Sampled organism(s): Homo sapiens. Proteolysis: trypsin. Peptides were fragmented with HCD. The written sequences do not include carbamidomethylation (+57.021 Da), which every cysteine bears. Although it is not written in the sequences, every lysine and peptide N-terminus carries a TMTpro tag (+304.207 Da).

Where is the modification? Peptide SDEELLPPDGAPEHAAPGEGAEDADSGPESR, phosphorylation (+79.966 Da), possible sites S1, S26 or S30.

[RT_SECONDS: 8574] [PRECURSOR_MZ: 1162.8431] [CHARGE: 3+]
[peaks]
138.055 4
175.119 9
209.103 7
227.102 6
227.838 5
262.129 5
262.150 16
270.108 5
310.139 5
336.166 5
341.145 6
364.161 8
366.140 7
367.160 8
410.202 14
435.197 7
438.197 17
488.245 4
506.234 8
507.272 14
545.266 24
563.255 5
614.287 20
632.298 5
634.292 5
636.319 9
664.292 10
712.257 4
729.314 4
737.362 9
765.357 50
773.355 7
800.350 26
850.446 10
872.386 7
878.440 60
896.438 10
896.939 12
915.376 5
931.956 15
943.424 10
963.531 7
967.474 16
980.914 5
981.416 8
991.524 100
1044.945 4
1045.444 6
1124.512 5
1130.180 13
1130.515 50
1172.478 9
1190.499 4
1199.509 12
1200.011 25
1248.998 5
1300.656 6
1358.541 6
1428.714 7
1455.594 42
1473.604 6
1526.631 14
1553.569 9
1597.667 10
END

The ion evidence from y(2) at 262.150, y(4) at 488.245 and y(5) at 545.266 matches a modified S26 and not a modification on S30. Supporting ion data: b(4) at 765.357, b(5) at 878.440 and b(6) at 991.524. Fit: S26, not S1. The peptide is SDEELLPPDGAPEHAAPGEGAEDADS(+79.97)GPESR, with the modification on S26.

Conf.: near certain
Ions assigned: 991.524: b(6), 878.440: b(5), 765.357: b(4), 1130.515: parent-H3PO4+++ isotope, 1455.594: y(15)-H3PO4, 800.350: y(8)-H3PO4, 1200.011: y(25)-H3PO4++ isotope, 545.266: y(5), 614.287: y(6)-H3PO4, 438.197: int PPDGA, 967.474: b(16)++, 262.150: y(2), 931.956: b(15)++, 1526.631: y(16)-H3PO4, 507.272: b(2), 1130.180: parent-H3PO4+++, 896.939: b(14)++ isotope, 1199.509: y(25)-H3PO4++, 850.446: a(5), 1597.667: y(17)-H3PO4, 896.438: b(14)++, 636.319: b(3), 1172.478: y(12)-H3PO4, 175.119: y(1), 737.362: a(4), 1553.569: y(15), 506.234: int PEHAA, 364.161: int PEH, 367.160: int PPDG, 981.416: y(20)-H3PO4++ isotope, 963.531: a(6), 1428.714: b(11), 209.103: int HA, 435.197: int APEH, 1300.656: b(9), 227.102: int PE, 1045.444: y(22)-H3PO4++ isotope, 341.145: int PDGA, 1358.541: y(14)-H3PO4, 310.139: int PPD, 980.914: y(20)-H3PO4++, 915.376: y(9)-H3PO4, 270.108: int PDG, 1044.945: y(22)-H3PO4++, 488.245: y(4), 729.314: y(7)-H3PO4, 712.257: y(6)